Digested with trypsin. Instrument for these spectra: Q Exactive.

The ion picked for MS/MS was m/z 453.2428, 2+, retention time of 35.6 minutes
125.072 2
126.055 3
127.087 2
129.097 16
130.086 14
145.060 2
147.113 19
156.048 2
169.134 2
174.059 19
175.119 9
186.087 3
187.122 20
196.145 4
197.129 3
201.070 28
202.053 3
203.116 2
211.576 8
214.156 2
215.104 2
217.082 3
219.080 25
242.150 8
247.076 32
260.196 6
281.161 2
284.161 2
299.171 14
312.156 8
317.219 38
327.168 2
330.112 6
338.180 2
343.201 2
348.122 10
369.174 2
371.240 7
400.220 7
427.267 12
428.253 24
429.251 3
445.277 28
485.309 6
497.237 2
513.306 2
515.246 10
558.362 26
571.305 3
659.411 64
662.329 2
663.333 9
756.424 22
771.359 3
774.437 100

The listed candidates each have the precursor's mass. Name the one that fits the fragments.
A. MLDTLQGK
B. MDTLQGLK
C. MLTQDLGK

B, namely MDTLQGLK.

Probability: 99%
Assigned peaks: y7 = 774.437; y6 = 659.411; y3 = 317.219; b2 = 247.076; y4 = 445.277; y5 = 558.362; a2 = 219.080; y4-NH3 = 428.253; y7-H2O = 756.424; y1 = 147.113; y1-NH3 = 130.086; internal-LQG = 299.171; y4-H2O = 427.267; b3 = 348.122; internal-LQ = 242.150; internal-TLQG = 400.220; y2 = 260.196; b3-H2O = 330.112; internal-QG = 186.087; internal-DT = 217.082; internal-TLQ = 343.201; internal-LQ-CO = 214.156